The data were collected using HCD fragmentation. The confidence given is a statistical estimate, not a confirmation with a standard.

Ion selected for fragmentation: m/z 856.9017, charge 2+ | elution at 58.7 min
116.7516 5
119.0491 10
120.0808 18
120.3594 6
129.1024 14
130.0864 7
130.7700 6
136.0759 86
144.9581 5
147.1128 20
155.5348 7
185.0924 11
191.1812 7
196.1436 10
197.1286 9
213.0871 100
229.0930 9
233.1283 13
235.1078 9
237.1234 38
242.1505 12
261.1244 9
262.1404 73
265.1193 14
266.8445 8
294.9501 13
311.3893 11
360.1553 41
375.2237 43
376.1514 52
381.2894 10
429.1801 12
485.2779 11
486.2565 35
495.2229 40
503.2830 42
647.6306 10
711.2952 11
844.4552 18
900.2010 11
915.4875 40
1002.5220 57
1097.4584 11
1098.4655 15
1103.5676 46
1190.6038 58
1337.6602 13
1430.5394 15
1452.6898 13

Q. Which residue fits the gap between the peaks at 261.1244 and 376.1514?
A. That is a gap of 115.0270, so it matches aspartate (D) (residue mass 115.0269).

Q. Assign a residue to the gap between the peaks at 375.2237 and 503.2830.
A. The two peaks differ by 128.0593; this matches glutamine (Q), residue mass 128.0586.

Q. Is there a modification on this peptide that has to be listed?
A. The answer is no.

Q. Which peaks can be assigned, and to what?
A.
int. PD	213.09
immonium Y	136.08
y2	262.14
y11	1190.60
y9	1002.52
b3	376.15
y10	1103.57
y3	375.22
y4	503.28
int. PDF	360.16
y8	915.49
y4-NH3	486.26
y1	147.11
immonium F	120.08
y7	844.46
b10+i	1098.47
y1-H2O	129.10
y12	1337.66
a2	233.13
y13	1452.69
int. IQ	242.15
y4-H2O	485.28
b6	711.30
b10	1097.46
int. PD-CO	185.09
int. NN	229.09
int. FS	235.11
b2	261.12
y1-NH3	130.09

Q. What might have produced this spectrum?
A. YPDFSTSANNIQIDK
ID confidence: 90%

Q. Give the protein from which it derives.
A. N-acetylgalactosamine kinase (GALK2, Q01415), residues 88 to 102.

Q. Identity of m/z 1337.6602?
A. At m/z 1337.6602: y12, corresponding to the last 12 residues (FSTSANNIQIDK), charge 1+.